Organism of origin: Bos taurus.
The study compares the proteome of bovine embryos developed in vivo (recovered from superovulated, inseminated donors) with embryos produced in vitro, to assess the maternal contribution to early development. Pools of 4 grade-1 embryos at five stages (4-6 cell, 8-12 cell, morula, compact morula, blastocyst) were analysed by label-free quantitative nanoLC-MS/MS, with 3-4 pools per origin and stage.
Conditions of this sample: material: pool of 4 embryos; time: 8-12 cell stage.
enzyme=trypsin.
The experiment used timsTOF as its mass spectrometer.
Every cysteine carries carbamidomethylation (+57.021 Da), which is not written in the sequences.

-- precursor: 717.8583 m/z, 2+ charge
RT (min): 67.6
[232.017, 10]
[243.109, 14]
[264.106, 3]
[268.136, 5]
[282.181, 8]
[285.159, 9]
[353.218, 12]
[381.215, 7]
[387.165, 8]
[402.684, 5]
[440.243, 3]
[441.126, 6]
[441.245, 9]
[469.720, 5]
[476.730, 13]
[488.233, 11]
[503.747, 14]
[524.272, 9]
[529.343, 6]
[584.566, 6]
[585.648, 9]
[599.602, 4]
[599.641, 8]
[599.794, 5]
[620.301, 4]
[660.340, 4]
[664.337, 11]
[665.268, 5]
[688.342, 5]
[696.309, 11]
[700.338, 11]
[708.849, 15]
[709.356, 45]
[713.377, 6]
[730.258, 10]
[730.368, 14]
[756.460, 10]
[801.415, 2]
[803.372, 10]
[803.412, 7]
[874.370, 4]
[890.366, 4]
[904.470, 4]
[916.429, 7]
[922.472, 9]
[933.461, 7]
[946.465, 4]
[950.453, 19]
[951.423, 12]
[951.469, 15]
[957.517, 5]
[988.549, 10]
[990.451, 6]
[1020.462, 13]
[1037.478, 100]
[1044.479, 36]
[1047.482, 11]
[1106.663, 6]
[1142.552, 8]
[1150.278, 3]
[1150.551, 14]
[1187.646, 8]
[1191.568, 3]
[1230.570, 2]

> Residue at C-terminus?
K, that is, lysine.

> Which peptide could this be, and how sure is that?
1) QGVLSFDLSDPEK, near certain

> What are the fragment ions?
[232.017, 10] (unassigned)
[243.109, 14] (unassigned)
[264.106, 3] (unassigned)
[268.136, 5] (unassigned)
[282.181, 8] (unassigned)
[285.159, 9] (b_3)
[353.218, 12] (unassigned)
[381.215, 7] (b_4-NH3)
[387.165, 8] (unassigned)
[402.684, 5] (unassigned)
[440.243, 3] (unassigned)
[441.126, 6] (unassigned)
[441.245, 9] (unassigned)
[469.720, 5] (unassigned)
[476.730, 13] (unassigned)
[488.233, 11] (y_4)
[503.747, 14] (unassigned)
[524.272, 9] (unassigned)
[529.343, 6] (unassigned)
[584.566, 6] (unassigned)
[585.648, 9] (unassigned)
[599.602, 4] (unassigned)
[599.641, 8] (unassigned)
[599.794, 5] (unassigned)
[620.301, 4] (unassigned)
[660.340, 4] (unassigned)
[664.337, 11] (unassigned)
[665.268, 5] (unassigned)
[688.342, 5] (y_6)
[696.309, 11] (unassigned)
[700.338, 11] (unassigned)
[708.849, 15] (precursor-H2O++)
[709.356, 45] (precursor-NH3++)
[713.377, 6] (unassigned)
[730.258, 10] (unassigned)
[730.368, 14] (unassigned)
[756.460, 10] (unassigned)
[801.415, 2] (unassigned)
[803.372, 10] (y_7)
[803.412, 7] (unassigned)
[874.370, 4] (unassigned)
[890.366, 4] (unassigned)
[904.470, 4] (unassigned)
[916.429, 7] (unassigned)
[922.472, 9] (unassigned)
[933.461, 7] (unassigned)
[946.465, 4] (unassigned)
[950.453, 19] (y_8)
[951.423, 12] (unassigned)
[951.469, 15] (unassigned)
[957.517, 5] (unassigned)
[988.549, 10] (unassigned)
[990.451, 6] (unassigned)
[1020.462, 13] (y_9-NH3)
[1037.478, 100] (y_9)
[1044.479, 36] (unassigned)
[1047.482, 11] (unassigned)
[1106.663, 6] (unassigned)
[1142.552, 8] (b_11-NH3)
[1150.278, 3] (unassigned)
[1150.551, 14] (y_10)
[1187.646, 8] (unassigned)
[1191.568, 3] (unassigned)
[1230.570, 2] (unassigned)